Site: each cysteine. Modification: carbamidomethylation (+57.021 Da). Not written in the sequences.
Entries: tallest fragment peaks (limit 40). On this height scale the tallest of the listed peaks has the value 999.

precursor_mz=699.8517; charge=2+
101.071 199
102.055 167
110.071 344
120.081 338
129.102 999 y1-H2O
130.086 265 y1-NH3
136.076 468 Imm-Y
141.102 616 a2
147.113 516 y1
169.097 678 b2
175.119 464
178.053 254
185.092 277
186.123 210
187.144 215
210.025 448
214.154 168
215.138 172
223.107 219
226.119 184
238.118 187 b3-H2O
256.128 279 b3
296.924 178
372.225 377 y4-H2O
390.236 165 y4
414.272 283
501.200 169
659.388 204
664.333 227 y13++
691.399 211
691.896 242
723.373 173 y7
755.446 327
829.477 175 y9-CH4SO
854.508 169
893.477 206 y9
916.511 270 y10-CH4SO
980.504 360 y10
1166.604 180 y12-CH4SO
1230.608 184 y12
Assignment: APSYSGLSM[Oxidation]VSGVK
Confidence: 99%
Modifications: oxidation on M9 | Chemical formula: C60H99N15O21S | Calculated mass: 1397.6861 Da | Precursor mass error: +2.0 ppm | Share of listed intensity explained: 54% | Taxon: Homo sapiens | Observed mass: 1397.689 Da | Order not fixed by the main ion series: G6-L7, S8-V10, S11-V13

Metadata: The sample was taken from Homo sapiens. Sample conditions: strain: primary erythroid progenitor (CFU-E) cells; material: whole cell lysate; clinical group: healthy donor; treatment: unstimulated, growth factor deprived; method: label-free LC-MS/MS, Q Exactive. The peptides result from digestion with trypsin. Fragment ions were generated by HCD.